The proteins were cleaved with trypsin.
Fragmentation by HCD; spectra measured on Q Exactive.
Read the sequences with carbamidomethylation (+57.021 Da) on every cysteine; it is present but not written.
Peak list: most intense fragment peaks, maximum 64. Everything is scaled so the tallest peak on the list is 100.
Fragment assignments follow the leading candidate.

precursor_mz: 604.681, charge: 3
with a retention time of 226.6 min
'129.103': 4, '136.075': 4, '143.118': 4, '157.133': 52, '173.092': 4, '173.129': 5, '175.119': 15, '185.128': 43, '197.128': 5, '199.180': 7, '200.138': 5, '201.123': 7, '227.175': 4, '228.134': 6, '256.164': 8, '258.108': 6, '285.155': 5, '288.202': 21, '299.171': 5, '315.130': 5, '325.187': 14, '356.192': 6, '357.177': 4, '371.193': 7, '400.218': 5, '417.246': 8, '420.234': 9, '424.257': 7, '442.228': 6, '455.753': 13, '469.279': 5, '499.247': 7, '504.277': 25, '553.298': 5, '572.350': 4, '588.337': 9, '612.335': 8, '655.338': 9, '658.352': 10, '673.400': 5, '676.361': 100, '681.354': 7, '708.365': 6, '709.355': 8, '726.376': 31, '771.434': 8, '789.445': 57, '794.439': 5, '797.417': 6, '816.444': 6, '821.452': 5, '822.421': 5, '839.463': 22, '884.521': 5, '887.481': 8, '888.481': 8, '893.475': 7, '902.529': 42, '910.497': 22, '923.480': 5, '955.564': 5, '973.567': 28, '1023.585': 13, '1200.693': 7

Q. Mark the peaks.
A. a2 157.13, internal-AT 173.09, y1 175.12, b2 185.13, internal-LI-CO 199.18, internal-IN-CO 200.14, internal-LI 227.18, internal-IN 228.13, b3 256.16, internal-ADA 258.11, internal-GIN 285.16, y2 288.20, internal-NIA 299.17, internal-ADAG 315.13, internal-AGIN 356.19, internal-DAGI 357.18, b4 371.19, y3-NH3 400.22, y3 417.25, b5 442.23, b6 499.25, y4 504.28, b7 612.34, y6-H2O 658.35, y6 676.36, b8-H2O 708.37, b8-NH3 709.36, b8 726.38, y7-H2O 771.43, y7 789.45, b9-H2O 821.45, b9 839.46, y8-H2O 884.52, b10-NH3 893.48, y8 902.53, b10 910.50, y9-H2O 955.56, y9 973.57, b11 1023.59, y11 1200.69

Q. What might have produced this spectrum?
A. ALADAGINIALIATSEIR [confident, 99%]

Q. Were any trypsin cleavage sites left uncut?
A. None were missed.

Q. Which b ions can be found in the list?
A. b2, b3, b4, b5, b6, b7, b8, b9, b10 and b11.

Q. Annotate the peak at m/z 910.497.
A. mz=910.497; ion=b10; description=the first 10 residues (ALADAGINIA), charge 1+

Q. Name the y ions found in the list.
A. y1, y2, y3, y4, y6, y7, y8, y9 and y11.